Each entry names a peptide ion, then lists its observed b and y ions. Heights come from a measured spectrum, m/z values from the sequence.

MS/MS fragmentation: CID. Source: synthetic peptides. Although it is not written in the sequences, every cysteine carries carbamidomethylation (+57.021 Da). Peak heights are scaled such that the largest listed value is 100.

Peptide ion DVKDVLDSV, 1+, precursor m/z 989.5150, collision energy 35
```
343.198 = 13 <b3>
458.225 = 24 <b4>
532.298 = 1 <y5>
557.293 = 45 <b5>
647.325 = 2 <y6>
670.377 = 65 <b6>
775.420 = 33 <y7>
785.404 = 100 <b7>
872.436 = 54 <b8>
874.488 = 54 <y8>
```

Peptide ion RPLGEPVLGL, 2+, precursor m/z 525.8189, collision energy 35
```
189.123 = 25 <y2>
254.161 = 3 <b2>
302.207 = 28 <y3>
325.685 = 2 <b6++>
367.245 = 4 <b3>
375.219 = 5 <b7++>
424.267 = 2 <b4>
431.761 = 84 <b8++>
460.272 = 100 <b9++>
498.329 = 24 <y5>
553.309 = 24 <b5>
650.362 = 1 <b6>
749.430 = 74 <b7>
797.477 = 2 <y8>
862.515 = 69 <b8>
919.536 = 16 <b9>
```

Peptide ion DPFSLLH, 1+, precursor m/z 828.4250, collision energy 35
```
269.161 = 2 <y2>
382.245 = 2 <y3>
447.187 = 2 <b4>
469.277 = 6 <y4>
560.271 = 12 <b5>
616.345 = 8 <y5>
673.356 = 66 <b6>
713.398 = 100 <y6>
```

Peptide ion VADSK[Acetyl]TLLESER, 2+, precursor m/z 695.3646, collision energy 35
```
286.140 = 10 <b3>
304.162 = 10 <y2>
322.666 = 2 <b6++>
373.172 = 14 <b4>
373.706 = 4 <y6++>
391.194 = 72 <y3>
435.750 = 2 <b8++>
500.271 = 3 <b9++>
509.282 = 7 <y8++>
520.236 = 100 <y4>
543.277 = 28 <b5>
543.787 = 9 <b10++>
552.798 = 15 <y9++>
608.309 = 4 <b11++>
610.312 = 15 <y10++>
633.320 = 78 <y5>
644.325 = 12 <b6>
645.830 = 10 <y11++>
746.404 = 45 <y6>
757.409 = 24 <b7>
847.452 = 89 <y7>
870.493 = 36 <b8>
999.536 = 34 <b9>
1017.557 = 19 <y8>
1086.568 = 8 <b10>
1104.589 = 15 <y9>
1215.610 = 6 <b11>
1219.616 = 18 <y10>
1290.654 = 1 <y11>
```

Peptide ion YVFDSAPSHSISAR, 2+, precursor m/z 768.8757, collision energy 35
```
263.139 = 5 <b2>
333.188 = 4 <y3>
410.207 = 2 <b3>
427.728 = 4 <y8++>
446.272 = 3 <y4>
463.246 = 2 <y9++>
506.762 = 8 <y10++>
525.234 = 6 <b4>
533.304 = 10 <y5>
564.276 = 5 <y11++>
612.266 = 2 <b5>
637.810 = 57 <y12++>
670.363 = 6 <y6>
683.304 = 7 <b6>
687.344 = 4 <y13++>
757.395 = 3 <y7>
854.448 = 100 <y8>
925.485 = 17 <y9>
1004.447 = 4 <b9>
1012.517 = 21 <y10>
1091.479 = 3 <b10>
1127.544 = 9 <y11>
1204.563 = 4 <b11>
1274.612 = 10 <y12>
1362.632 = 2 <b13>
```

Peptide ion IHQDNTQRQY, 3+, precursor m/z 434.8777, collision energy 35
```
182.081 = 27 <y1>
251.150 = 19 <b2>
297.653 = 8 <y4++>
304.643 = 8 <b5++>
310.140 = 8 <y2>
348.177 = 27 <y5++>
355.167 = 58 <b6++>
419.196 = 38 <b7++>
466.241 = 62 <y3>
494.236 = 8 <b4>
497.247 = 12 <b8++>
561.276 = 100 <b9++>
594.299 = 58 <y4>
608.279 = 38 <b5>
695.347 = 8 <y5>
709.326 = 4 <b6>
```

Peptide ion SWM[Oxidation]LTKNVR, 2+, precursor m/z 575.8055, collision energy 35
```
274.187 = 27 <y2>
388.230 = 27 <y3>
421.154 = 18 <b3>
439.250 = 100 <y7++>
516.325 = 36 <y4>
532.289 = 18 <y8++>
534.238 = 27 <b4>
617.373 = 73 <y5>
730.457 = 82 <y6>
877.492 = 45 <y7>
```

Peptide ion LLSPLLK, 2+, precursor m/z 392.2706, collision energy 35
```
227.175 = 35 <b2>
314.207 = 3 <b3>
470.334 = 4 <y4>
557.366 = 100 <y5>
670.450 = 7 <y6>
```

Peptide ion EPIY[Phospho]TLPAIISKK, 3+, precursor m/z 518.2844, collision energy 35
```
181.624 = 2 <y3++>
294.708 = 10 <y5++>
362.240 = 5 <y3>
378.753 = 43 <y7++>
435.295 = 12 <y8++>
475.324 = 19 <y4>
485.818 = 31 <y9++>
588.408 = 5 <y5>
607.333 = 93 <y10++>
659.445 = 2 <y6>
663.875 = 100 <y11++>
756.498 = 7 <y7>
```

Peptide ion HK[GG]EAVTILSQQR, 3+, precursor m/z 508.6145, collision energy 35
```
175.119 = 8 <y1>
216.122 = 1 <y3++>
259.638 = 3 <y4++>
303.178 = 17 <y2>
316.180 = 15 <y5++>
340.180 = 6 <b5++>
372.722 = 12 <y6++>
380.204 = 4 <b2>
390.704 = 12 <b6++>
423.246 = 17 <y7++>
431.236 = 32 <y3>
447.246 = 88 <b7++>
472.780 = 6 <y8++>
503.788 = 1 <b8++>
509.247 = 1 <b3>
518.268 = 100 <y4>
547.304 = 28 <b9++>
572.820 = 1 <y10++>
580.284 = 3 <b4>
611.333 = 23 <b10++>
631.352 = 64 <y5>
675.362 = 13 <b11++>
679.352 = 22 <b5>
744.436 = 8 <y6>
780.400 = 12 <b6>
845.484 = 5 <y7>
893.484 = 12 <b7>
1006.568 = 2 <b8>
```